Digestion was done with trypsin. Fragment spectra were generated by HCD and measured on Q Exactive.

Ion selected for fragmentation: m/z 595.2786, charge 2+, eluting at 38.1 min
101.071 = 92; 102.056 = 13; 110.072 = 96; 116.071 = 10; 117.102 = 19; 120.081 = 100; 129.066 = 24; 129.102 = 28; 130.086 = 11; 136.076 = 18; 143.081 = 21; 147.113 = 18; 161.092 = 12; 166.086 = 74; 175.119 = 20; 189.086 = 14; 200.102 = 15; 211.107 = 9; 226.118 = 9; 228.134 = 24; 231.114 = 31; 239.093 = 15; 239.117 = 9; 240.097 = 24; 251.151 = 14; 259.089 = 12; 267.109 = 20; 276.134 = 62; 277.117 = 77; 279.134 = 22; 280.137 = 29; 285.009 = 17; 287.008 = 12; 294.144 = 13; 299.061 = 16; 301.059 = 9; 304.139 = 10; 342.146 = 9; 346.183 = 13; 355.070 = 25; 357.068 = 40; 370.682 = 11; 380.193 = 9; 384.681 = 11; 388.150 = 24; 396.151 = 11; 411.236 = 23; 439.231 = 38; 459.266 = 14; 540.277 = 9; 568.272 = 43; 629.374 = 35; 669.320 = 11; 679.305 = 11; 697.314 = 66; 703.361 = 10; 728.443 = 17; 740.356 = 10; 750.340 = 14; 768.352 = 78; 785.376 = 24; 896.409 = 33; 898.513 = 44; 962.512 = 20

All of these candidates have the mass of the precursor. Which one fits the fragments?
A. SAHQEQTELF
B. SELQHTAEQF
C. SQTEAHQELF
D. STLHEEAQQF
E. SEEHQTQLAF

D

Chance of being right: 99%
Ions assigned: Q immonium (101.071); E immonium (102.056); H immonium (110.072); F immonium (120.081); a2 (161.092); y1 (166.086); b2 (189.086); int AQ (200.102); int LH (251.151); int HE (267.109); y2-H2O (276.134); y2-NH3 (277.117); y2 (294.144); int LHE (380.193); b7(2+) (384.681); int HEE (396.151); a4 (411.236); b4 (439.231); a5 (540.277); b5 (568.272); a6 (669.320); b6-H2O (679.305); b6 (697.314); a7 (740.356); b7-H2O (750.340); b7 (768.352); b8 (896.409)